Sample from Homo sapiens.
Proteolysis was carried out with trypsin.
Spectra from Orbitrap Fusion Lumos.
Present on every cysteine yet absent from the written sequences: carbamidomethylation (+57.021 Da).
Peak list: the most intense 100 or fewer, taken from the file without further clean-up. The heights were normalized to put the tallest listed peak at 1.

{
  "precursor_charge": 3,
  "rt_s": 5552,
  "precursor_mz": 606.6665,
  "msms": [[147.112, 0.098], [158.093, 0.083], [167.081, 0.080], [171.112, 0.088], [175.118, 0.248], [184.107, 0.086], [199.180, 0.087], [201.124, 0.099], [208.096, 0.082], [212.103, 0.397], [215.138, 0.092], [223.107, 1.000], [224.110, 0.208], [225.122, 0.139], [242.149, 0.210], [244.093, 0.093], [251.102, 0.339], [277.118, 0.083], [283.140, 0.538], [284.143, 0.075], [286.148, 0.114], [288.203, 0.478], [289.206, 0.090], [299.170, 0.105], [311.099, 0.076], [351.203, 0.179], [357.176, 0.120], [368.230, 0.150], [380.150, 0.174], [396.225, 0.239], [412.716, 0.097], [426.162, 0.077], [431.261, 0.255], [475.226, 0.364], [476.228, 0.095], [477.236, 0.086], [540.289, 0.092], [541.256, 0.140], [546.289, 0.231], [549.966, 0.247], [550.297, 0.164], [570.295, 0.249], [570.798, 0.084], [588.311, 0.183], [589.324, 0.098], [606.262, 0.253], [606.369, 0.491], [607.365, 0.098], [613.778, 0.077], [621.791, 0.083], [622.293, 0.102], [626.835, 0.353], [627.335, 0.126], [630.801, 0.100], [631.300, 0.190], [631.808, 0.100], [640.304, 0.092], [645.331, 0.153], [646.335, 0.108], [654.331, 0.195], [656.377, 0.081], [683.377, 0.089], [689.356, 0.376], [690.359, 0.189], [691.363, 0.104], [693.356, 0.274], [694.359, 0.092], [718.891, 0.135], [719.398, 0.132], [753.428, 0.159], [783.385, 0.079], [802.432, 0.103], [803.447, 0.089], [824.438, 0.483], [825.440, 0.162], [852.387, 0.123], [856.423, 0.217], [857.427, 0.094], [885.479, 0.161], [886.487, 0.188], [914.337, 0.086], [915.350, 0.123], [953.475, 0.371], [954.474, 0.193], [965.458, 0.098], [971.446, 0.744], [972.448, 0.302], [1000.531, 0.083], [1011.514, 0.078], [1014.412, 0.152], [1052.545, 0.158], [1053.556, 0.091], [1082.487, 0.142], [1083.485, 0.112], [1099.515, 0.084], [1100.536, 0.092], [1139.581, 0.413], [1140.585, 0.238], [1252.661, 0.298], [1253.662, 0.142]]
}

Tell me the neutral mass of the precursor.
Mass (neutral) 1816.978 Da, computed as (m/z − 1.00728) × 3.

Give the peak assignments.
[(158.093, "y_1-NH3"), (171.112, "b_2"), (175.118, "y_1"), (283.140, "internal PNA"), (284.143, "internal PNA 13C"), (288.203, "y_2"), (289.206, "y_2 13C"), (299.170, "internal NAI"), (396.225, "internal IPNA"), (412.716, "y_7 2+"), (540.289, "y_4"), (549.966, "y_15 3+"), (550.297, "y_15 3+ 13C"), (570.295, "y_10 2+"), (570.798, "y_10 2+ 13C"), (626.835, "y_11 2+"), (627.335, "y_11 2+ 13C"), (654.331, "y_5"), (683.377, "y_12 2+"), (718.891, "y_13 2+"), (719.398, "y_13 2+ 13C"), (824.438, "y_7"), (825.440, "y_7 13C"), (953.475, "y_8"), (954.474, "y_8 13C"), (1052.545, "y_9"), (1053.556, "y_9 13C"), (1139.581, "y_10"), (1140.585, "y_10 13C"), (1252.661, "y_11"), (1253.662, "y_11 13C")]

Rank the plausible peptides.
GIPNAIISVEGINHDIR [almost certain]